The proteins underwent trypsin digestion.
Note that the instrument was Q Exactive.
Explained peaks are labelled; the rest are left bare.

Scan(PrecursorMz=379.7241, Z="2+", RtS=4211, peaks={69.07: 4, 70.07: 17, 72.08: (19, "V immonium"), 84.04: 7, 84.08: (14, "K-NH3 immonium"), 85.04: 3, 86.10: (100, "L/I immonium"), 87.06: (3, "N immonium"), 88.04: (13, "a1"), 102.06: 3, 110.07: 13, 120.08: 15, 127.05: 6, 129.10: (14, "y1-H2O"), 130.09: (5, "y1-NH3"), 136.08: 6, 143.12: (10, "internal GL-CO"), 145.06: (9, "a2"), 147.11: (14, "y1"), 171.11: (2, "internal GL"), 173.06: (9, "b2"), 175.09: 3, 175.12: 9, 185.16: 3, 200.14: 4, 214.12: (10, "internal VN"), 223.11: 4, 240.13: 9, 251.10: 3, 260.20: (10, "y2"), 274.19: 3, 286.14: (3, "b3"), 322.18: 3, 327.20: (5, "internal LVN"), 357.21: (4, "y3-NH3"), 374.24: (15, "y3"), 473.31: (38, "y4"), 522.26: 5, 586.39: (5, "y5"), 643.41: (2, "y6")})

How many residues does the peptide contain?
Length: 7 residues.

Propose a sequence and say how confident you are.
  DGLVNLK (prob. 0.99)

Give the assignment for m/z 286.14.
The identity of the m/z 286.14 peak is b3: the first 3 residues (DGL), charge 1+.

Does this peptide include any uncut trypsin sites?
Zero.

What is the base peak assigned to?
That's L/I immonium at m/z 86.10, in other words the immonium ion of leucine or isoleucine.

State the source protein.
Vesicular-fusion protein SEC18 (SEC18, P18759), residues 211 to 217.